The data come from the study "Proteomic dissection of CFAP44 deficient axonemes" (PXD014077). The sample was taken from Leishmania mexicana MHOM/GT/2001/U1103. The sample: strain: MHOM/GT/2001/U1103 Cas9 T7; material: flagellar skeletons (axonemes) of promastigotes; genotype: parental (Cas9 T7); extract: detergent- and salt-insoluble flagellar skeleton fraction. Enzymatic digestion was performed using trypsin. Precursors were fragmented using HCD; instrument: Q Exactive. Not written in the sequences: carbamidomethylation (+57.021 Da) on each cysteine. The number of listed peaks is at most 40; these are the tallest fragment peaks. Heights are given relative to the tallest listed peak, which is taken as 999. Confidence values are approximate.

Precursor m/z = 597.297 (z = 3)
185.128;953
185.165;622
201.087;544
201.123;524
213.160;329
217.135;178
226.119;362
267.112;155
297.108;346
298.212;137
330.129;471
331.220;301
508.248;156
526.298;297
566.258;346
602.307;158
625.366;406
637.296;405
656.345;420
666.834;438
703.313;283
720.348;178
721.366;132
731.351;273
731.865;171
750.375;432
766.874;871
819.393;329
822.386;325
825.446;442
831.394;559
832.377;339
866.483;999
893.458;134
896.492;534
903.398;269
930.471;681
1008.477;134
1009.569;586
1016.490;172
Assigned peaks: int EAE 330.129; y2 331.220; y8-H2O²⁺ 508.248; y10²⁺ 602.307; y11²⁺ 666.834; y5-NH3 703.313; y5 720.348; y12²⁺ 731.351; y13²⁺ 766.874; y14-H2O²⁺ 822.386; y14²⁺ 831.394; y7-NH3 903.398; y8-NH3 1016.490
Peptide call: KEAEEVALAEEMERR (99%)
Elemental formula: C73H124N22O28S
Share of listed intensity explained: 29%
Source protein: Uncharacterized protein (LMXM_19_1160, E9AS67)
Position in protein: 94-108
Neutral mass: 1788.869 Da
Residues whose order the peaks leave open: V6-E10, E11-E13
Probable co-eluting peptide: AILAAEVHELK, charge 2, m/z 597.35; its peaks: b2 185.128; b3 298.212; y4 526.298; y5 625.366; y7 825.446; y9 1009.569